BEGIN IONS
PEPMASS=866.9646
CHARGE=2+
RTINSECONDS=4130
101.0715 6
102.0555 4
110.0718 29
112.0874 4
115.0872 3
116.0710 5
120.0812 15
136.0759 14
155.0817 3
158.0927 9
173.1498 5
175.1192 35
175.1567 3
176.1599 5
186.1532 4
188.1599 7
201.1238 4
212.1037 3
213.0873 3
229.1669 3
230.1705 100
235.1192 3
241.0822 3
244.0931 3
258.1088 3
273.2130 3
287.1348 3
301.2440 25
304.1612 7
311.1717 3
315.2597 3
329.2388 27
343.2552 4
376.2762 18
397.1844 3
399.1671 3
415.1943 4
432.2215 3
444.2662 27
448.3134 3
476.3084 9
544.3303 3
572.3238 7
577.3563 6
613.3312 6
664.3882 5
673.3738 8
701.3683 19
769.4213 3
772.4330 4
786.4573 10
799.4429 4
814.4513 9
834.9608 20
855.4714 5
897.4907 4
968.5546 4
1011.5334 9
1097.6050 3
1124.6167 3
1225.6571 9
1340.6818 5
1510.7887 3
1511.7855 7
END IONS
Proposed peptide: (+229.16)-VDQEIM(+15.99)NIIQER (near certain, 99%)
PTMs: a TMT 6/10/11-plex tag on the N-terminus and oxidation on M6
Calculated monoisotopic mass: 1731.9028 Da
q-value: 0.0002
From protein: NADH dehydrogenase [ubiquinone] 1 beta subcomplex subunit 10 (Ndufb10, Q9DCS9)
Taxon: Mus musculus
Order not fixed by the main ion series: N7-I9
Assignments: {"101.0715": "imm(Q)", "102.0555": "imm(E)", "112.0874": "imm(R-NH3)", "158.0927": "y1-NH3", "175.1192": "y1", "230.1705": "intact tag", "287.1348": "y2-NH3", "301.2440": "a1", "304.1612": "y2", "329.2388": "b1", "415.1943": "y3-NH3", "432.2215": "y3", "444.2662": "b2", "544.3303": "a3", "572.3238": "b3", "673.3738": "a4", "701.3683": "b4", "772.4330": "y6", "786.4573": "a5", "814.4513": "b5", "834.9608": "precursor-CH4SO++", "855.4714": "y7-CH4SO", "897.4907": "b6-CH4SO", "968.5546": "y8-CH4SO", "1011.5334": "b7-CH4SO", "1124.6167": "b8-CH4SO", "1225.6571": "y10-CH4SO", "1340.6818": "y11-CH4SO"}

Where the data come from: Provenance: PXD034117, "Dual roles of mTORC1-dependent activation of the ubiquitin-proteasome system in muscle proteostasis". Biological source: Mus musculus. Sample conditions: material: skeletal muscle. Proteins were cut into peptides with trypsin. What were the spectra measured on? Q Exactive HF.